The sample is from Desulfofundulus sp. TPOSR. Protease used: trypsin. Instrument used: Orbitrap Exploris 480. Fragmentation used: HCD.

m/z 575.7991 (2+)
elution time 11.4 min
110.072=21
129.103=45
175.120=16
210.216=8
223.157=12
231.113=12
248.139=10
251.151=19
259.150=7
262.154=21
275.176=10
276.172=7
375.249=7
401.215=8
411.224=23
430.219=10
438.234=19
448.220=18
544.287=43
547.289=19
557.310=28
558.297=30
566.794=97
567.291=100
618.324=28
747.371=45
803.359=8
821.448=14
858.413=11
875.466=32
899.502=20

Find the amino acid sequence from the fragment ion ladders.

Converting the precursor at m/z 575.7991 (2+) to neutral mass gives 1149.584 Da.

From a start of water plus a proton (19.018), the y ions read from the C-terminal end:
y1 175.120: +156.102 = R
y2 262.154: +87.034 = S
y ion 448.220: +186.066 = a gap that may be W, or A + D, or E + G (this step gives no order)
y ion 547.289: +99.069 = V
y ion 618.324: +71.035 = A
y ion 747.371: +129.047 = E
y ion 875.466: +128.095 = K
Remaining mass between the last y ion and MH+: 275.12 = a gap that may be F + Q, or K + M(+15.99) (this step gives no order)

Together the steps give <gap 275.12>KEAV<gap 186.066>SR, with each open stretch written as its mass.

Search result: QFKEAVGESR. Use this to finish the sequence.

QF weighs 275.127, for the gap of 275.12.
GE weighs 186.064, for the gap of 186.066.
Peptide mass: 1149.578 Da (calculated).

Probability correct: 99%
Identified fragments: y1 (175.12); a2 (248.14); y2 (262.15); FK internal (276.17); y8++ (438.23); y4 (448.22); y5 (547.29); parent-H2O++ (566.79); parent-NH3++ (567.29); y6 (618.32); y7 (747.37); y8 (875.47)